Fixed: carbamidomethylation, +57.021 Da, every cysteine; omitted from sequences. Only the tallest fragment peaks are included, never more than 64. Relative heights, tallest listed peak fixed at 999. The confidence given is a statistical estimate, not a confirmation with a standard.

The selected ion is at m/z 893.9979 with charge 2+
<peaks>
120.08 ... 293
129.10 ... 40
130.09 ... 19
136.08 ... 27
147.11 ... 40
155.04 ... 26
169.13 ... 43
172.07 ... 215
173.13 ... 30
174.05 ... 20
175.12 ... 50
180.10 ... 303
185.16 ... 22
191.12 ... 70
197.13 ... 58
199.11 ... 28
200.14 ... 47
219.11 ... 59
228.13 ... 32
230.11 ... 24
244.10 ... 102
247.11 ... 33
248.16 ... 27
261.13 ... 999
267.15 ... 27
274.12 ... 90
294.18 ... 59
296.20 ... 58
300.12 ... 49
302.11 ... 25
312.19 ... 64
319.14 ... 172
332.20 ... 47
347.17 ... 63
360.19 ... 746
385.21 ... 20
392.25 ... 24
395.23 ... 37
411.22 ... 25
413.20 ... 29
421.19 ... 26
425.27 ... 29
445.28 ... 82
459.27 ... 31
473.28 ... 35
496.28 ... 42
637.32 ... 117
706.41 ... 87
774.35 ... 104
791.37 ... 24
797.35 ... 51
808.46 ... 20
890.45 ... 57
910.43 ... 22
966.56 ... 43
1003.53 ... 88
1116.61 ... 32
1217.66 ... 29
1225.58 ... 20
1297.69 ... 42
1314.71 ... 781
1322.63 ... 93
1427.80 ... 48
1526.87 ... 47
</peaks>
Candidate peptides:
  LM[Oxidation]VIPTIIVW[Dioxidation]NGVQR | 0.85
Molecular formula: C81H135N21O22S | Bonds covered: 10 of 14 | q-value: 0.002 | Species: Spodoptera frugiperda | Observed mass: 1785.981 Da | Order not fixed by the main ion series: L1-M2, W10-N11, G12-Q14
Matched peaks: {"y1": 175.12, "y4": 459.27, "y6": 791.37, "y7": 890.45, "y8": 1003.53, "y9": 1116.61, "y10": 1217.66, "y11": 1314.71, "y12": 1427.80, "y13": 1526.87, "b2": 261.13, "b3": 360.19, "b4": 473.28, "y6-NH3": 774.35, "y11-NH3": 1297.69, "b2-CH4SO": 197.13, "b3-CH4SO": 296.20, "a3": 332.20, "a4": 445.28, "int NG": 172.07, "int PT": 199.11, "int VQ-CO": 200.14, "int VQ": 228.13, "int M[Oxidation]V": 247.11, "int IPT-H2O": 294.18, "int IPT": 312.19, "int IPTI": 425.27}

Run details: Organisms in this study: Spodoptera frugiperda and Trichoplusia ni. Recorded for this sample: strain: Sf21; material: cells; extract: tryptic peptides, high pH reversed-phase prefractionated; method: MaxQuant Andromeda peak list, HCD FTMS. Proteolysis: trypsin. These are deconvoluted peaks, so an ion of higher charge, the precursor included, can appear at its 1+ m/z.